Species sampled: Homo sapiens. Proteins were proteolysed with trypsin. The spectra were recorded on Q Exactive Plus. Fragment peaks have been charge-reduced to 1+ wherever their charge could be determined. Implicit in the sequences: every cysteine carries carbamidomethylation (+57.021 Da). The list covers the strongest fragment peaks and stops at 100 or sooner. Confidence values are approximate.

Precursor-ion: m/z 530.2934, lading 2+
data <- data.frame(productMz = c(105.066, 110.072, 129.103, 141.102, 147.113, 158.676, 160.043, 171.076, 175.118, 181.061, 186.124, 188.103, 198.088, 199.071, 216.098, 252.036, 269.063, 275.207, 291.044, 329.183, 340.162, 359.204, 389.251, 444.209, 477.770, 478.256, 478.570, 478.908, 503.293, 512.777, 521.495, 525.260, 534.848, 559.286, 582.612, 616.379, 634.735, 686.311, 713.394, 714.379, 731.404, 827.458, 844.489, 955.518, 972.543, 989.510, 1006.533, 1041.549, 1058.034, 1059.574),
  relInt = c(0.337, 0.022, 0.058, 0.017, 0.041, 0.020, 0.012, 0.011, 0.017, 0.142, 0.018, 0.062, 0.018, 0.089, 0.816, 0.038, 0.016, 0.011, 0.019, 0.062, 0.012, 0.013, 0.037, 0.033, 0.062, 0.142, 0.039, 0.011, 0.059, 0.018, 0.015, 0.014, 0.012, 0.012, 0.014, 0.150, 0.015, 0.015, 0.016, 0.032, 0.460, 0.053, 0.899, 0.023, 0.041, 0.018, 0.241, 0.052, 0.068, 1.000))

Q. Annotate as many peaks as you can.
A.
- 147.11: y1 +K
- 275.21: y2 +K
- 389.25: y3 +N
- 503.29: y4 +N
- 616.38: y5 +I
- 731.40: y6 +D
- 844.49: y7 +L
- 972.54: y8 +Q
- 216.10: b2 +SQ
- 329.18: b3 +L
- 444.21: b4 +D
- 129.10: y1-H2O
- 713.39: y6-H2O
- 714.38: y6-NH3
- 827.46: y7-NH3
- 955.52: y8-NH3
- 477.77: y8-H2O++
- 198.09: b2-H2O
- 199.07: b2-NH3
- 188.10: a2
- 1059.57: precursor

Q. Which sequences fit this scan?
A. SQLDINNKK 99%

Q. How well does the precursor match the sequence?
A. The theoretical m/z is 530.2933, which gives an error of +0.2 ppm.

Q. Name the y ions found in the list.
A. y1, y2, y3, y4, y5, y6, y7 and y8.